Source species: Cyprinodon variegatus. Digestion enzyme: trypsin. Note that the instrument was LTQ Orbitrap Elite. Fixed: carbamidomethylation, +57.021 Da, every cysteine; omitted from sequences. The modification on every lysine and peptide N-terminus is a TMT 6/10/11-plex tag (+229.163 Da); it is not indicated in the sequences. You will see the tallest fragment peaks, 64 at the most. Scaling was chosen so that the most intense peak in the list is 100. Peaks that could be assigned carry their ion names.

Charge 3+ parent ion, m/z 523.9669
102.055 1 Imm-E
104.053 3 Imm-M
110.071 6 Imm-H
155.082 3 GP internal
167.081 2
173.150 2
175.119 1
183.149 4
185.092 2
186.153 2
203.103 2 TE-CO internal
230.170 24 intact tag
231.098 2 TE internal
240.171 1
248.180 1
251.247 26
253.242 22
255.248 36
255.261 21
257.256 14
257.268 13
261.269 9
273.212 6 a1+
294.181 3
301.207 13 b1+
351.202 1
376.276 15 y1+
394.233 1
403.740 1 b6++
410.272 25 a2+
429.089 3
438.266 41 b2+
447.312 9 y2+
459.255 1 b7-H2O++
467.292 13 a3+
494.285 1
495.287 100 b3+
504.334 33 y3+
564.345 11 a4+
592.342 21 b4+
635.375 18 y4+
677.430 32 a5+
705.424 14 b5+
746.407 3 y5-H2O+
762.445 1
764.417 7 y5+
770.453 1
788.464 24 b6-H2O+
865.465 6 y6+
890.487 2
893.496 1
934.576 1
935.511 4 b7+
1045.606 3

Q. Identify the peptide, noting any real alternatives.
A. AHGPLTEMGAK (firm)

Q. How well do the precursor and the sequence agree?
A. The computed m/z is 523.9656; the error is therefore +2.4 ppm.

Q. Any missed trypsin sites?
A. Zero missed sites.